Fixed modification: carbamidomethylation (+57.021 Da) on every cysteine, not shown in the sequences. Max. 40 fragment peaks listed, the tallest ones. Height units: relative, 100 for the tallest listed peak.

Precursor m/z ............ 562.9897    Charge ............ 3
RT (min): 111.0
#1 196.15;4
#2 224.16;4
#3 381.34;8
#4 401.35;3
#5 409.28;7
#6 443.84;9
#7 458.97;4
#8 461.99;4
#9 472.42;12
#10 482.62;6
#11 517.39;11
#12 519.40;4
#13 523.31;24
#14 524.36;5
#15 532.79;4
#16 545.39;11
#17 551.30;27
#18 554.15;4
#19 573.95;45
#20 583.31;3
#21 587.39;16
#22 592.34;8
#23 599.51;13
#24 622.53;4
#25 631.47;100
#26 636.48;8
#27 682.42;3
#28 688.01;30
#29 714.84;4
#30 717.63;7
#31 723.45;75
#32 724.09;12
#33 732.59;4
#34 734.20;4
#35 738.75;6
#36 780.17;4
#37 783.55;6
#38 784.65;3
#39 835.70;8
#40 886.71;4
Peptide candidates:
1. QLAIDLFGNKDALIR, 99%
Modifications: none
Precursor error: +0.5 ppm
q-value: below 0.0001
Taxon: Staphylococcus aureus
Fragment assignments:
631.47	y11^2+
723.45	y13^2+
573.95	y10^2+
688.01	y12^2+
551.30	b10^2+
523.31	b5-18
587.39	y5
599.51	b11-18^2+
472.42	y4
517.39	y9^2+
443.84	y8^2+
636.48	b6-18
409.28	b4-17
886.71	y8
780.17	y14^2+
224.16	b2-18

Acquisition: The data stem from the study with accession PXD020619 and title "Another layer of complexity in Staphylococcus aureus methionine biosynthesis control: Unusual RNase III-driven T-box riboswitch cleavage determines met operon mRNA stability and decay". This sample is of Staphylococcus aureus subsp. aureus str. Newman origin. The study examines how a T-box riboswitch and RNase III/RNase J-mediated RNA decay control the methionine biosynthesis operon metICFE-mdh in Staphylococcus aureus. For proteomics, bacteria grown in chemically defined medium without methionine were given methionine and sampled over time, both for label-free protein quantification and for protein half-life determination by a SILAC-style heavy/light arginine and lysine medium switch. Digestion: trypsin. How were the ions fragmented? By CID. The fragment scans are low resolution (about ±0.5 m/z).